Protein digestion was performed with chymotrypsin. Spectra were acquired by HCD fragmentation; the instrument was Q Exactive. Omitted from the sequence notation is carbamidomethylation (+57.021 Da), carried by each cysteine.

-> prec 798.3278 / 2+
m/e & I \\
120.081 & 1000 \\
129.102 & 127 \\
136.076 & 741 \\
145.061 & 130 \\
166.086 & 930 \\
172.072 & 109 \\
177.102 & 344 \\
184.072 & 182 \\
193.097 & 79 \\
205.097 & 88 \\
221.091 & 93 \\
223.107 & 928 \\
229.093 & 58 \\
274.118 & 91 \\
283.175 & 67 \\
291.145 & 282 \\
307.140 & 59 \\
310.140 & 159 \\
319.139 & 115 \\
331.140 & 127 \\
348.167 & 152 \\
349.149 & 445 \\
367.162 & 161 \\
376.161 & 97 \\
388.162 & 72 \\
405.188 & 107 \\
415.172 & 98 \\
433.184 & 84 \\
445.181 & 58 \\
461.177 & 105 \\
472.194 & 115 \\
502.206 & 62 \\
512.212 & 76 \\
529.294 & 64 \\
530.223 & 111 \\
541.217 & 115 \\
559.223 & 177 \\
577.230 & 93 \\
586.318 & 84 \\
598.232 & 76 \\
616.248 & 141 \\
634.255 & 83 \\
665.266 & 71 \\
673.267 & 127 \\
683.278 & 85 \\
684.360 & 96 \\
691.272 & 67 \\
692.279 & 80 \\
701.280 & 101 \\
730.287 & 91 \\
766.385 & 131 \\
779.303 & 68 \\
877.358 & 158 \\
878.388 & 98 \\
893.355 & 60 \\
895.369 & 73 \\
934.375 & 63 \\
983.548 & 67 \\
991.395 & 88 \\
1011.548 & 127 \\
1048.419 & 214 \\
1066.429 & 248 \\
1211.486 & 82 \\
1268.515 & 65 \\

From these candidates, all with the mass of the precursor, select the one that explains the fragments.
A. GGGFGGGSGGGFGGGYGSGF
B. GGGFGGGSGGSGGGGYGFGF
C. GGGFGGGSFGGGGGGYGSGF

Answer: A
Matched ions (b and y): 15 for A, 9 for B and 13 for C.

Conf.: 0.99
Peaks accounted for:
120.08 → imm F
166.09 → y1
223.11 → y2
136.08 → imm Y
349.15 → y4-H2O
291.15 → a4
1066.43 → b15
1048.42 → b15-H2O
559.22 → b8-H2O
367.16 → y4
310.14 → y3
877.36 → b12-H2O
348.17 → a5
616.25 → b9-H2O
145.06 → int. GS
673.27 → b10-H2O
319.14 → b4
472.19 → b7-H2O
530.22 → y5
172.07 → b3
405.19 → a6
701.28 → y8
415.17 → b6-H2O
376.16 → b5
577.23 → b8
221.09 → int. GY
730.29 → b11-H2O
205.10 → y2-H2O
991.40 → b14-H2O
683.28 → y8-H2O
433.18 → b6
634.26 → b9
1211.49 → b16-H2O
193.10 → int. GY-CO
512.21 → y5-H2O
895.37 → b12
691.27 → b10
1268.52 → b17-H2O
934.38 → b13-H2O